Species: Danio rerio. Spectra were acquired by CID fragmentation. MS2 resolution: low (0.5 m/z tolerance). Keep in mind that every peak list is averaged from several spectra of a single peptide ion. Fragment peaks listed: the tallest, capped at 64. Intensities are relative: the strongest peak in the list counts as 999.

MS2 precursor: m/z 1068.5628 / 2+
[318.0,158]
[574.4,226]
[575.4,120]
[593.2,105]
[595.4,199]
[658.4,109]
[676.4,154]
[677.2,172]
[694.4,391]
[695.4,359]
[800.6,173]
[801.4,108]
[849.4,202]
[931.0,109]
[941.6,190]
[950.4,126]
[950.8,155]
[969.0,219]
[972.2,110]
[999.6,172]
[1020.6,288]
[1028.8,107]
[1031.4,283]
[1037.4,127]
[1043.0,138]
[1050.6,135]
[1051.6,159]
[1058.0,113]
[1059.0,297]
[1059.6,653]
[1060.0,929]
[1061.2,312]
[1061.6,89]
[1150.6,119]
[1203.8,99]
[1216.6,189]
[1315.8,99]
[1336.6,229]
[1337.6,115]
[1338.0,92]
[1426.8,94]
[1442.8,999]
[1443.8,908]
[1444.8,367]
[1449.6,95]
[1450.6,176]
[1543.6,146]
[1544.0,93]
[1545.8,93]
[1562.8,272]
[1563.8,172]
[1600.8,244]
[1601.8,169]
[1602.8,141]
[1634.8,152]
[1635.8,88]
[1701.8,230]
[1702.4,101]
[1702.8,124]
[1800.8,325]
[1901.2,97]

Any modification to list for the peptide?
No, none to report.

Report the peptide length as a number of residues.
20 amino acid residues.

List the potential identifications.
* VHVVTGTPEETADLLANLEK, 0.99

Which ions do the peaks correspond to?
[(574.4, "y5"), (800.6, "y7"), (1216.6, "y11"), (1442.8, "y13"), (1600.8, "y15"), (1701.8, "y16"), (1800.8, "y17"), (950.4, "y18(2+)"), (593.2, "b6"), (694.4, "b7"), (1150.6, "b11"), (1336.6, "b13"), (1449.6, "b14"), (1562.8, "b15"), (931.0, "b18(2+)"), (941.6, "y18-H2O(2+)"), (676.4, "b7-H2O"), (1059.6, "precursor-H2O(2+)"), (801.4, "y7+i"), (1337.6, "b13+i"), (1443.8, "y13+i"), (1563.8, "b15+i"), (1601.8, "y15+i")]

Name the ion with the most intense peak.
The peak at m/z 1442.8 is assigned to y13, which represents the last 13 residues (PEETADLLANLEK), charge 1+.

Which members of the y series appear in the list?
y5, y7, y11, y13, y15, y16, y17 and y18.

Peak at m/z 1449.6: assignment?
Identity of m/z 1449.6: b14 - the first 14 residues (VHVVTGTPEETADL), charge 1+.